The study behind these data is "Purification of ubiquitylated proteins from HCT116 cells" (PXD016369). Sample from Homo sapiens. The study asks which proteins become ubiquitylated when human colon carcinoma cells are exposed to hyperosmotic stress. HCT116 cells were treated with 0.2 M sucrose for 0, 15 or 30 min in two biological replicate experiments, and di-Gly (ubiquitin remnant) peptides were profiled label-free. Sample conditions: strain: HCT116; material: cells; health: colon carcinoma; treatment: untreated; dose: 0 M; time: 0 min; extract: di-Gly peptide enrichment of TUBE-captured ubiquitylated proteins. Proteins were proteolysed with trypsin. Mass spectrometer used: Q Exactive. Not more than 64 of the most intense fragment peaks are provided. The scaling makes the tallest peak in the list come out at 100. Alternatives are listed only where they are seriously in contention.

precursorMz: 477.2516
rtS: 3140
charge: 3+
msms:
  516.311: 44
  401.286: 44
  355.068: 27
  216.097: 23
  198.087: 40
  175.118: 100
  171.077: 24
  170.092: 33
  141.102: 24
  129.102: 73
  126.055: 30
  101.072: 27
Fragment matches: {"a1": 101.072, "y1": 175.118, "b2-H2O": 198.087, "b2": 216.097, "y3": 401.286, "y4": 516.311}
Assignment: QSPGSQSK(+114.04)DLLR
Est. probability: 90%
Elemental formula: C58H100N20O22; Calculated mass: 1428.7321 Da; Error: +0.6 ppm; Matched intensity: 57%; Bond coverage: 4 of 11; Protein's organism: Homo sapiens; Precursor neutral mass: 1428.733 Da; Stretches of unproven order: Q1-S2, P3-K8